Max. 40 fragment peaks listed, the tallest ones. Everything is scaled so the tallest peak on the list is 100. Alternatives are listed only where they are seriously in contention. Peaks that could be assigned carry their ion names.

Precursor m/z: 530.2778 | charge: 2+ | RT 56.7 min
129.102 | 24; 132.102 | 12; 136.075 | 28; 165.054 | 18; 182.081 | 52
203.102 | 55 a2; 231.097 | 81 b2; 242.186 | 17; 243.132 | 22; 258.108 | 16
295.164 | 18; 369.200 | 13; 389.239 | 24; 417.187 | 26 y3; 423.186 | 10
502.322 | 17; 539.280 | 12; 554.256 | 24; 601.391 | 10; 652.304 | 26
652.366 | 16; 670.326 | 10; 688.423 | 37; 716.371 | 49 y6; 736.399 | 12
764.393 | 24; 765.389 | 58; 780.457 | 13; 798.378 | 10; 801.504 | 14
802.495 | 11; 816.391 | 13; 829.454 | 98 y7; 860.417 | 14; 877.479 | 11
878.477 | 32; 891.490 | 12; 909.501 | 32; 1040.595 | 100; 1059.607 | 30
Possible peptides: {"TELSVLHNF": "80%", "KEAHGEILY": "10%"}
The fragments do not clearly separate these candidates.
Measured neutral mass: 1058.541 Da

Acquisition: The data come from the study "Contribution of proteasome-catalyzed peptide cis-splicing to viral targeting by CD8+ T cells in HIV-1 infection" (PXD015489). Organism of origin: Homo sapiens. The sample: strain: C8166; material: T cell line cells; treatment: HIV-1 IIIB infection; extract: HLA class I-bound peptides (W6/32 immunoprecipitation). Was there a digestion step? No, the peptides were measured without protease treatment. Note that the instrument was Orbitrap Fusion Lumos.